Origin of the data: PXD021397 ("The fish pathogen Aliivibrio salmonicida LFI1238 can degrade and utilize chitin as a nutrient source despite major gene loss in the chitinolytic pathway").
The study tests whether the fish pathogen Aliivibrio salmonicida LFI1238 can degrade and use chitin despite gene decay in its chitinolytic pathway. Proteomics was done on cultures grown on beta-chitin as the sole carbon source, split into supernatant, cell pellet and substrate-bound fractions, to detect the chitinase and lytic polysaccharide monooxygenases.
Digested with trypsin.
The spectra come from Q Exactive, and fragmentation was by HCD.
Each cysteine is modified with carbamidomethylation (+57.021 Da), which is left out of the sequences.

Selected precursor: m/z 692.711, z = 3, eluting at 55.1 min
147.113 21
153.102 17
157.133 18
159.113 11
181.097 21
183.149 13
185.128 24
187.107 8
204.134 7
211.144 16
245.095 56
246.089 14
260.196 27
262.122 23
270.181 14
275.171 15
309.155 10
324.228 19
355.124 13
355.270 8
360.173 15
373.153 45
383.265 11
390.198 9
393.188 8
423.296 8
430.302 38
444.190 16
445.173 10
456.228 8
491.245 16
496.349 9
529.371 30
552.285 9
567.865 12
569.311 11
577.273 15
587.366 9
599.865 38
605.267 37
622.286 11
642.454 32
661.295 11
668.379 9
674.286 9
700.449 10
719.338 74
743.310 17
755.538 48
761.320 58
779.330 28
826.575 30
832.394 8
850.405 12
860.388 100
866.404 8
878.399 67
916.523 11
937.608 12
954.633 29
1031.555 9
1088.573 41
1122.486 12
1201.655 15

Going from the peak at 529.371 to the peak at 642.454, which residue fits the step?
It works out to 113.083, which fits leucine or isoleucine (L/I) (residue mass 113.084).

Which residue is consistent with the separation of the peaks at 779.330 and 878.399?
The gap equals 99.069 and corresponds to valine (V), which has a residue mass of 99.068.

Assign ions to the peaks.
y1: 147.113
int(AL-CO): 157.133
int(SV-CO): 159.113
int(AL): 185.128
int(SV): 187.107
int(PM(ox)): 245.095
y2: 260.196
int(LVG): 270.181
b4: 355.124
y3-H2O: 355.270
int(PM(ox)Q): 373.153
int(LLVG): 383.265
y4: 430.302
int(PM(ox)QA): 444.190
y5: 529.371
y11-CH4SO²⁺: 567.865
a6: 577.273
y11²⁺: 599.865
b6: 605.267
y6: 642.454
b13²⁺: 661.295
b7-H2O: 674.286
y7: 755.538
b8-H2O: 761.320
b8: 779.330
y8: 826.575
a9: 850.405
b9-H2O: 860.388
b9: 878.399
y9-NH3: 937.608
y9: 954.633
b11: 1122.486

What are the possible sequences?
(pyro)-QGADLHSSVPM(ox)QALLVGLLK
Probability correct: 99%
Likely co-fragmented peptide: MNPLLVSVEDNFPMTDAGK, charge 3, m/z 693.34; its peaks: y2 204.134, b2 246.089, y3 275.171, y4 390.198, b4 456.228, y5 491.245, b5 569.311, y6 622.286, b6 668.379, y7 719.338, y8 866.404